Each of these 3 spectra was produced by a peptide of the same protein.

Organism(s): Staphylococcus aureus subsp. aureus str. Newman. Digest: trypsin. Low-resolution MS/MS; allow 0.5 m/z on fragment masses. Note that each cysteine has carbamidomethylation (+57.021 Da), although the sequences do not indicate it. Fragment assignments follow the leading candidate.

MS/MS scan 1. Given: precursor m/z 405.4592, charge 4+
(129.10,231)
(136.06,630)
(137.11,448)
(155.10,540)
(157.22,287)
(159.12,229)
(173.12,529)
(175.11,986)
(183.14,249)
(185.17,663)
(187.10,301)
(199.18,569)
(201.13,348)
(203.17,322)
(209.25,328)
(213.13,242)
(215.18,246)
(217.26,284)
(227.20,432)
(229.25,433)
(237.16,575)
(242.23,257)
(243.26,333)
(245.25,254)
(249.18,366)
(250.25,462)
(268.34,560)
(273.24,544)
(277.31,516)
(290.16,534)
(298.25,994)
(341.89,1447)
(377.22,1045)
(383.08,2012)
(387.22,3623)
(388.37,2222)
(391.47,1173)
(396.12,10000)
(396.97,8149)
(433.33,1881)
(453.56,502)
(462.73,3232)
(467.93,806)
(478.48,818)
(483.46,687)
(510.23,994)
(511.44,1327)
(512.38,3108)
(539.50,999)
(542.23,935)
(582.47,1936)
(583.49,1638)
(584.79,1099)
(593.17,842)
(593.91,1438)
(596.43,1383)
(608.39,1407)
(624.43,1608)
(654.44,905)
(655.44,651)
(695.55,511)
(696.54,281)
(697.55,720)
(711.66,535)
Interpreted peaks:
ion	m/z
y1	155.10
y3++	175.11
y8++	462.73
y9++	512.38
y10++	593.91
y10+++	396.12
b2	237.16
b4	433.33
b5	596.43
Imm-Y	136.06
Peptide call: HVPVYVTEDMVGHK(+8)
Reliability: 0.98
Close rivals: none

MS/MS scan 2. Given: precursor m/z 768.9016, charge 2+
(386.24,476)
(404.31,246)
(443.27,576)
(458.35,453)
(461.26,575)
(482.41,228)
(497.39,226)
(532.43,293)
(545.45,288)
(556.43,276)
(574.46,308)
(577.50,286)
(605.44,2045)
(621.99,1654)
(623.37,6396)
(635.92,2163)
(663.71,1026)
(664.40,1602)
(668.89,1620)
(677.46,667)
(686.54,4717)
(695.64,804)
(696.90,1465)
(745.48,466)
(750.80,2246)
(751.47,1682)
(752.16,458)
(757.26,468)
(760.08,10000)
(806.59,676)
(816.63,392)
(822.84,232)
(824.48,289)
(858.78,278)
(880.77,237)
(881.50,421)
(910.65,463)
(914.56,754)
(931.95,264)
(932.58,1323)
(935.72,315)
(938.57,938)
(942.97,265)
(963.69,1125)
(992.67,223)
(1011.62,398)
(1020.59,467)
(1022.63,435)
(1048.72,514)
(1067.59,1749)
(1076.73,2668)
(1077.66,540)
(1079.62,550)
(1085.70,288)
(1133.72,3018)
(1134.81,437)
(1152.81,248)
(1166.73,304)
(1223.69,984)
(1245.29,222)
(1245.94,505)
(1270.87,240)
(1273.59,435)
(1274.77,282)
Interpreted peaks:
ion	m/z
y3	404.31
y4	461.26
y5	574.46
y8	932.58
y9	1079.62
b4	458.35
b5	605.44
b7	816.63
b8	963.69
b9	1076.73
b10	1133.72
b11	1270.87
b11++	635.92
b12++	686.54
y3-H2O	386.24
y4-H2O	443.27
y5-H2O	556.43
y8-H2O	914.56
a5	577.50
a9	1048.72
prec-H2O++	760.08
b9 M+1	1077.66
b10 M+1	1134.81
Peptide call: RSTIFPNFIGHTF
Reliability: 0.99
Close rivals: none

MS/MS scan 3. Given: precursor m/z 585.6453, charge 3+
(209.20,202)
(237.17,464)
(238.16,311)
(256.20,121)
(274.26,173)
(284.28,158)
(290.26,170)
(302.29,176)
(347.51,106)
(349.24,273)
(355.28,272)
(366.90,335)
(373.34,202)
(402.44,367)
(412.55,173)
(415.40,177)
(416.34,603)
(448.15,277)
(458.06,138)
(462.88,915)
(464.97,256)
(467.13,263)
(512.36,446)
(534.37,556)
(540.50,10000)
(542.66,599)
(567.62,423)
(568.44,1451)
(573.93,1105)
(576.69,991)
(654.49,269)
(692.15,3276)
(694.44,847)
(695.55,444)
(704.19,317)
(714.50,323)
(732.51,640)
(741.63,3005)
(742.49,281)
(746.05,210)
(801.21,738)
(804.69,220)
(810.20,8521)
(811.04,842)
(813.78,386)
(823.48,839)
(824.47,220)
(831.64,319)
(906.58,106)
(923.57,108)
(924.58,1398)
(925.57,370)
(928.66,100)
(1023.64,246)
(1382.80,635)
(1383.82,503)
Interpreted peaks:
ion	m/z
y3	349.24
y6	694.44
y7	823.48
y8	924.58
y8++	462.88
y9	1023.64
y9++	512.36
y12	1382.80
y12++	692.15
y13++	741.63
y14++	810.20
y14+++	540.50
b3	373.34
b6++	366.90
b7	831.64
b7++	416.34
b8++	467.13
b11++	654.49
b12++	704.19
b3-H2O	355.28
b6-H2O	714.50
y6 M+1	695.55
y7 M+1	824.47
y8 M+1	925.57
y12 M+1	1383.82
Peptide call: K(+8)HVPVYVTEDMVGHK(+8)
Reliability: 0.99
Close rivals: none

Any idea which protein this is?
Small ribosomal subunit protein uS19 (rpsS, A6QJ88).

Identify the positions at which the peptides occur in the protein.
RSTIFPNFIGHTF (37-49), KHVPVYVTEDMVGHK (56-70), HVPVYVTEDMVGHK (57-70).

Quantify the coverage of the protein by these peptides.
28 of 92 residues; coverage 30%.